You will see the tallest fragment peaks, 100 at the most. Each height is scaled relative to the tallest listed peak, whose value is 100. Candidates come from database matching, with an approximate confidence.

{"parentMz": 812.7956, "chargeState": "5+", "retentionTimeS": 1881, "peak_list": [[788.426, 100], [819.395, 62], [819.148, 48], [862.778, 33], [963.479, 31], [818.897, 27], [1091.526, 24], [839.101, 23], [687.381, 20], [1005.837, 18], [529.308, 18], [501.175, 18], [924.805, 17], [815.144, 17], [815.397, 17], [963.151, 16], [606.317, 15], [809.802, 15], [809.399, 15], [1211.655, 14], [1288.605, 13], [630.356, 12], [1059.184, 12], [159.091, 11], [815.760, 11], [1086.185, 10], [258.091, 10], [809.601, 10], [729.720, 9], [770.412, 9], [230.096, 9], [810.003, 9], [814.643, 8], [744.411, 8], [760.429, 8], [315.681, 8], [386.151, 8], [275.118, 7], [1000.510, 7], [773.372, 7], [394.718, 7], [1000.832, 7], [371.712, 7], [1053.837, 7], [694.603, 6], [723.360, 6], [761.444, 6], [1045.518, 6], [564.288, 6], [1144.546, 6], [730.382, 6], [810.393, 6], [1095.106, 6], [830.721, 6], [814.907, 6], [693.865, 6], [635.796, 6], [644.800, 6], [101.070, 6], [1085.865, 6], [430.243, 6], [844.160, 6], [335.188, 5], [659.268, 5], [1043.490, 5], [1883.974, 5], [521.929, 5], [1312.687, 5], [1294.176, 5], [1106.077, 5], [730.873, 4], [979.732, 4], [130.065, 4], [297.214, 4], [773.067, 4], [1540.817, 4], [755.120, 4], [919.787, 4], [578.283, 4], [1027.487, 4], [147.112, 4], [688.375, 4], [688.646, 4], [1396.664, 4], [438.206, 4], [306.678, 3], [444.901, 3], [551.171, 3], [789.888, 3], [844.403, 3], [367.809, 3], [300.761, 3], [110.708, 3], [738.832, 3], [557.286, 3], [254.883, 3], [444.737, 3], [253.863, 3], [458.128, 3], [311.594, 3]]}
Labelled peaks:
  147.112 y1 +K
  1211.655 y11
  606.317 y11^2+
  1312.687 y12 +T
  730.382 y13^2+ +F
  729.720 y19^3+
  839.101 y22^3+ +AQE
  862.778 y23^3+ +A
  924.805 y24^3+ +W
  963.151 y25^3+ +D
  1005.837 y26^3+ +Q
  1059.184 y27^3+ +C[+57.0215]
  1091.526 y28^3+ +P
  430.243 b4
  529.308 b5 +V
  630.356 b6 +T
  315.681 b6^2+
  687.381 b7 +G
  788.426 b8 +T
  394.718 b8^2+
  1045.518 b10 +PC[+57.0215]
  1288.605 b12 +QD
  644.800 b12^2+
  773.372 b14^2+ +WA
  306.678 b6-H2O^2+
  335.188 b7-H2O^2+
  770.412 b8-H2O
  1027.487 b10-H2O
  578.283 b11-H2O^2+
  635.796 b12-H2O^2+
  760.429 a8
  809.399 precursor-NH3^5+
  230.096 int(PC[+57.0215]-CO)
  258.091 int(PC[+57.0215])
  386.151 int(PC[+57.0215]Q)
  501.175 int(PC[+57.0215]QD)
  101.070 imm(Q)
  159.091 imm(W)
  809.601 precursor-NH3^5+ isotope
  809.802 precursor-NH3^5+ 2nd isotope
  810.003 precursor-NH3^5+ 3rd isotope
  963.479 y25^3+ isotope
Putative peptide: RATTVTGTPC[+57.0215]QDWAAQEPHRHSIFTPETNPRAGLEK (fairly high)
Mods: carbamidomethylation on C10; Chemical formula: C174H271N55O56S; Calculated monoisotopic mass: 4058.9769 Da; Intensity explained: 57%; Bonds covered: 16 of 35; Source protein: Plasminogen (PLG, P00747); Protein positions: 493-528; Taxon: Homo sapiens; Precursor neutral mass: 4058.942 Da

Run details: The sample was prepared from Homo sapiens. Protease: trypsin. Fragmentation was carried out by HCD.